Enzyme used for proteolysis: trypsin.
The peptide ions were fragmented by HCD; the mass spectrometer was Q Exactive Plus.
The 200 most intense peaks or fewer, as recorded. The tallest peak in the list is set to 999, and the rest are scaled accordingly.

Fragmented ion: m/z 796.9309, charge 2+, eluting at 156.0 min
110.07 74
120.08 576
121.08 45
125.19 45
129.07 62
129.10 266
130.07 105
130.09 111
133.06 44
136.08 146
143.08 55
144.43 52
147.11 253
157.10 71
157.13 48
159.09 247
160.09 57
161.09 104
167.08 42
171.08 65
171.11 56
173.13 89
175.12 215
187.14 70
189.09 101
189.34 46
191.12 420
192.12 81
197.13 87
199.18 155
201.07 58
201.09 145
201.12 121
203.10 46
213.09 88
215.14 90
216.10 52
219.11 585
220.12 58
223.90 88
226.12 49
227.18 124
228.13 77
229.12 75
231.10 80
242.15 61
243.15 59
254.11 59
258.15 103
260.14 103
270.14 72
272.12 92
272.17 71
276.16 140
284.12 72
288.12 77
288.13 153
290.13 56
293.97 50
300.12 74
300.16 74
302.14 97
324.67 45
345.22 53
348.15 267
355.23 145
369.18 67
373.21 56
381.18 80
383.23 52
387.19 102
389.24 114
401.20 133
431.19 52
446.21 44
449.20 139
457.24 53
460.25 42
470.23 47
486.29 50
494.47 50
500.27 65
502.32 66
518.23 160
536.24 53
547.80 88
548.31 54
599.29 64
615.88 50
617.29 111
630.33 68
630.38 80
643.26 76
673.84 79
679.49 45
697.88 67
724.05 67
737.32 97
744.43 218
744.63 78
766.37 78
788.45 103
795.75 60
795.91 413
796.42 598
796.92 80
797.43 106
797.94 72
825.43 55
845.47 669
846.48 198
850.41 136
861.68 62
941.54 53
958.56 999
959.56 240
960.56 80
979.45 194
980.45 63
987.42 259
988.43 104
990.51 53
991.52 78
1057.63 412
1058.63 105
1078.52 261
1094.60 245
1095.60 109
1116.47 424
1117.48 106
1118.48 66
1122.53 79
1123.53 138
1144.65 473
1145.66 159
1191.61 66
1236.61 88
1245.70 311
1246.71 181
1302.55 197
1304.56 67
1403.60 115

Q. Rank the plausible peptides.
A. FAETSVITNQLLEK
Conf.: 99%
Lower-ranked matches: -

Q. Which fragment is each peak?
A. 147.11 = y1, 276.16 = y2, 389.24 = y3, 502.32 = y4, 630.38 = y5, 744.43 = y6, 845.47 = y7, 958.56 = y8, 1057.63 = y9, 1144.65 = y10, 1245.70 = y11, 219.11 = b2, 348.15 = b3, 449.20 = b4, 536.24 = b5, 129.10 = y1-H2O, 130.09 = y1-NH3, 258.15 = y2-H2O, 941.54 = y8-NH3, 431.19 = b4-H2O, 518.23 = b5-H2O, 617.29 = b6-H2O, 191.12 = a2, 161.09 = internal-TS-CO, 171.08 = internal-TS-H2O, 187.14 = internal-IT-CO, 189.09 = internal-TS, 197.13 = internal-IT-H2O, 199.18 = internal-LL-CO, 201.09 = internal-AE, 203.10 = internal-ET-CO, 213.09 = internal-ET-H2O, 215.14 = internal-IT, 216.10 = internal-TN, 227.18 = internal-LL, 231.10 = internal-ET, 242.15 = internal-QL, 284.12 = internal-AET-H2O, 302.14 = internal-AET, 355.23 = internal-QLL, 457.24 = internal-ITNQ, 120.08 = imm. F, 121.08 = imm. F 13C, 192.12 = a2 13C, 220.12 = b2 13C, 846.48 = y7 13C, 959.56 = y8 13C, 960.56 = y8 13C2, 1058.63 = y9 13C, 1145.66 = y10 13C, 1246.71 = y11 13C

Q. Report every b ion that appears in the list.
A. b2, b3, b4 and b5.